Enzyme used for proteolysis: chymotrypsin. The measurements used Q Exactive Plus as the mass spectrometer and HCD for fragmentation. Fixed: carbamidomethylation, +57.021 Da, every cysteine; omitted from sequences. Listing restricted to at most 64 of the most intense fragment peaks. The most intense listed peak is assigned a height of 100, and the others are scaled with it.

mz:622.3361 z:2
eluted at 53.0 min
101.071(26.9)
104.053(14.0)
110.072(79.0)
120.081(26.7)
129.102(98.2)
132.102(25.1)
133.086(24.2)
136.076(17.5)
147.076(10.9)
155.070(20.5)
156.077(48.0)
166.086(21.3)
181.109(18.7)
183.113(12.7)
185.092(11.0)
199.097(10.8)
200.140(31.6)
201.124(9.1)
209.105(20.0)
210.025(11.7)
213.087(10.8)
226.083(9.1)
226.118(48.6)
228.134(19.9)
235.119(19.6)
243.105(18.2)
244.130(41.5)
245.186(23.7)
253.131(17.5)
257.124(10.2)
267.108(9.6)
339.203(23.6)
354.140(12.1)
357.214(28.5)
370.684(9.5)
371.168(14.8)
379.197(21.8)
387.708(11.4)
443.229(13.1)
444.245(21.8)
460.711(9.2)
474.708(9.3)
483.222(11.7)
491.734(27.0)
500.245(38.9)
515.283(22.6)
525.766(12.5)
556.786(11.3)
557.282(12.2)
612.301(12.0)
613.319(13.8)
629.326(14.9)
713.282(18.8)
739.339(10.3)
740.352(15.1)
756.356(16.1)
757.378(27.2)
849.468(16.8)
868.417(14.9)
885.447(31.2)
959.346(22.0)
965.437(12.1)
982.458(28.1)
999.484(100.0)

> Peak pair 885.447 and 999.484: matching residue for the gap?
Difference 114.037, in line with asparagine (N) (residue mass 114.043).

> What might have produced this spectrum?
DKLSANQQNIL (confidence 0.99)

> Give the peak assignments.
999.484,b9
226.118,b2-H2O
244.130,b2
500.245,b9++
200.140,int NI-CO
885.447,b8
357.214,b3
982.458,b9-NH3
757.378,b7
491.734,b9-NH3++
101.071,immonium Q
132.102,y1
245.186,y2
339.203,b3-H2O
515.283,b5
444.245,b4
379.197,b7++
228.134,int NI
740.352,b7-NH3
629.326,b6
868.417,b8-NH3
371.168,int NQQ
443.229,b8++
183.113,int LS-H2O
612.301,b6-NH3
556.786,b10++
257.124,int QQ
370.684,b7-NH3++
201.124,int LS